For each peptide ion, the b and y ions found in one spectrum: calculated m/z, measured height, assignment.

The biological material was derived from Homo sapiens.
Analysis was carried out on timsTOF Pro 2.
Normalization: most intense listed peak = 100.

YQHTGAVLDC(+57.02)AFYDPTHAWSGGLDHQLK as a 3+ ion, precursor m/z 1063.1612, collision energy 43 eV
mz=1641.700 int=46 <b14+>
mz=1546.776 int=33 <y14+>
mz=1380.148 int=50 <y25++>
mz=1363.610 int=32 <b12+>
mz=1348.676 int=35 <y12+>
mz=1332.085 int=80 <b24++>
mz=1329.624 int=42 <y24++>
mz=1274.571 int=35 <b23++>
mz=1265.595 int=36 <y22++>
mz=1216.542 int=70 <b11+>
mz=1216.060 int=52 <y21++>
mz=1211.617 int=21 <y11+>
mz=1161.008 int=66 <b20++>
mz=1159.518 int=6 <y20++>
mz=1140.580 int=32 <y10+>
mz=1117.492 int=50 <b19++>
mz=1102.005 int=73 <y19++>
mz=1024.452 int=58 <b18++>
mz=1021.990 int=31 <y18++>
mz=988.933 int=74 <b17++>
mz=986.471 int=37 <y17++>
mz=985.474 int=73 <b9+>
mz=954.500 int=58 <y9+>
mz=920.404 int=38 <b16++>
mz=912.937 int=69 <y16++>
mz=870.447 int=36 <b8+>
mz=867.468 int=38 <y8+>
mz=831.405 int=56 <y15++>
mz=821.354 int=44 <b14++>
mz=810.447 int=53 <y7+>
mz=773.892 int=97 <y14++>
mz=757.363 int=48 <b7+>
mz=753.425 int=60 <y6+>
mz=725.365 int=67 <y13++>
mz=674.841 int=70 <y12++>
mz=658.294 int=53 <b6+>
mz=640.341 int=66 <y5+>
mz=606.312 int=60 <y11++>
mz=587.257 int=41 <b5+>
mz=573.256 int=90 <b10++>
mz=530.236 int=100 <b4+>
mz=525.314 int=67 <y4+>
mz=429.188 int=50 <b3+>
mz=388.255 int=59 <y3+>
mz=292.129 int=35 <b2+>

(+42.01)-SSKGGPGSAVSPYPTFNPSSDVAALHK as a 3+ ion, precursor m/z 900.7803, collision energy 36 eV
mz=1483.754 int=41 <y14+>
mz=1285.654 int=40 <y12+>
mz=1150.071 int=52 <y23++>
mz=1138.585 int=23 <y11+>
mz=1121.561 int=6 <y22++>
mz=1073.034 int=45 <y21++>
mz=1044.523 int=66 <y20++>
mz=1024.542 int=100 <y10+>
mz=1001.007 int=68 <y19++>
mz=965.489 int=87 <y18++>
mz=915.955 int=54 <y17++>
mz=872.439 int=48 <y16++>
mz=742.381 int=85 <y14++>
mz=693.854 int=59 <y13++>
mz=638.398 int=32 <y6+>
mz=512.775 int=96 <y10++>
mz=468.293 int=60 <y4+>
mz=459.220 int=59 <b5+>

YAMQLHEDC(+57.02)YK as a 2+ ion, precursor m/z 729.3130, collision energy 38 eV
mz=1311.513 int=28 <b10+>
mz=1294.555 int=59 <y10+>
mz=1223.518 int=26 <y9+>
mz=1148.450 int=66 <b9+>
mz=1092.478 int=66 <y8+>
mz=964.419 int=52 <y7+>
mz=873.392 int=57 <b7+>
mz=851.335 int=66 <y6+>
mz=744.350 int=64 <b6+>
mz=714.276 int=28 <y5+>
mz=607.291 int=100 <b5+>
mz=585.234 int=85 <y4+>
mz=494.207 int=43 <b4+>
mz=470.207 int=52 <y3+>
mz=366.148 int=83 <b3+>
mz=310.176 int=58 <y2+>
mz=235.108 int=76 <b2+>

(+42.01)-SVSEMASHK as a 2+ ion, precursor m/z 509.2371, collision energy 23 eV
mz=871.361 int=20 <b8+>
mz=789.356 int=100 <y7+>
mz=702.324 int=51 <y6+>
mz=573.281 int=49 <y5+>
mz=445.193 int=23 <b4+>
mz=316.150 int=43 <b3+>
mz=229.118 int=26 <b2+>

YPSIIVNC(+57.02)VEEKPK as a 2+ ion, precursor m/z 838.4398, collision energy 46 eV
mz=1415.756 int=25 <y12+>
mz=1215.640 int=28 <y10+>
mz=1102.556 int=5 <y9+>
mz=1003.488 int=25 <y8+>
mz=947.466 int=45 <b8+>
mz=889.445 int=13 <y7+>
mz=787.435 int=45 <b7+>
mz=729.414 int=27 <y6+>
mz=574.324 int=49 <b5+>
mz=501.303 int=33 <y4+>
mz=461.239 int=100 <b4+>
mz=372.261 int=89 <y3+>
mz=261.123 int=37 <b2+>

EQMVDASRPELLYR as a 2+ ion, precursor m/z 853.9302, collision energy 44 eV
mz=1219.643 int=44 <y10+>
mz=1143.510 int=37 <b10+>
mz=917.415 int=29 <b8+>
mz=790.446 int=82 <y6+>
mz=693.393 int=32 <y5+>
mz=564.350 int=53 <y4+>
mz=389.149 int=91 <b3+>
mz=338.182 int=100 <y2+>
mz=258.108 int=60 <b2+>

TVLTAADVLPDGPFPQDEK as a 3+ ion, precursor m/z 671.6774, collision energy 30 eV
mz=1129.516 int=40 <y10+>
mz=1032.463 int=39 <y9+>
mz=917.436 int=47 <y8+>
mz=884.509 int=32 <b9+>
mz=860.415 int=52 <y7+>
mz=771.425 int=39 <b8+>
mz=728.851 int=40 <y13++>
mz=672.356 int=26 <b7+>
mz=616.294 int=42 <y5+>
mz=565.262 int=54 <y10++>
mz=557.329 int=31 <b6+>
mz=459.222 int=100 <y8++>
mz=391.182 int=61 <y3+>
mz=276.155 int=39 <y2+>

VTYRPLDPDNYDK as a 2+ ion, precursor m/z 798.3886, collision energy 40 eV
mz=1449.664 int=50 <b12+>
mz=1334.638 int=42 <b11+>
mz=1171.574 int=31 <b10+>
mz=1076.490 int=39 <y9+>
mz=1057.531 int=40 <b9+>
mz=866.353 int=36 <y7+>
mz=845.452 int=100 <b7+>
mz=751.326 int=15 <y6+>
mz=730.425 int=52 <b6+>
mz=654.273 int=60 <y5+>
mz=539.246 int=38 <y4+>

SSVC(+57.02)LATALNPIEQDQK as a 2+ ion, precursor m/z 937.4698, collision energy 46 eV
mz=1440.769 int=27 <y13+>
mz=1327.685 int=35 <y12+>
mz=1256.648 int=64 <y11+>
mz=1155.600 int=56 <y10+>
mz=1084.563 int=51 <y9+>
mz=971.479 int=65 <y8+>
mz=903.460 int=50 <b9+>
mz=857.436 int=56 <y7+>
mz=790.376 int=91 <b8+>
mz=719.339 int=94 <b7+>
mz=647.299 int=69 <y5+>
mz=618.292 int=100 <b6+>
mz=547.254 int=76 <b5+>
mz=518.257 int=76 <y4+>
mz=434.170 int=41 <b4+>
mz=390.198 int=66 <y3+>
mz=274.140 int=88 <b3+>